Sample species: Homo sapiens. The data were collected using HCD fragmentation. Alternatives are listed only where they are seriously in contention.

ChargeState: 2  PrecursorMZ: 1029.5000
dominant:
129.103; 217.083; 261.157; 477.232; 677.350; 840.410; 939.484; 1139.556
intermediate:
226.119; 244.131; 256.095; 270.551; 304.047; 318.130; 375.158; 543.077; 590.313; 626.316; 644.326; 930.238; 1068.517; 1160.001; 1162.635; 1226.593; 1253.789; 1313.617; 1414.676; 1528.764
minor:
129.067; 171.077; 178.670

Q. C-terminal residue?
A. Lysine (K).

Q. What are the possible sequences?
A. GVTDTGLTSSAEVYSITDNK (99%)

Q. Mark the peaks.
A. 129.103 a(2) | 217.083 internal TD | 244.131 y(2)-17 | 261.157 y(2) | 318.130 internal TDT | 477.232 y(4) | 590.313 y(5) | 626.316 b(7)-18 | 644.326 b(7) | 677.350 y(6) | 840.410 y(7) | 939.484 y(8) | 1068.517 y(9) | 1139.556 y(10) | 1226.593 y(11) | 1313.617 y(12) | 1414.676 y(13)

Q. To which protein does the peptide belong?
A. Kelch-like protein 40 (KLHL40, Q2TBA0), residues 517 to 536.

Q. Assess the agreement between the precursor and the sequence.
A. With a calculated m/z of 1029.4973, the error comes to +2.6 ppm.

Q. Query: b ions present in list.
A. b7.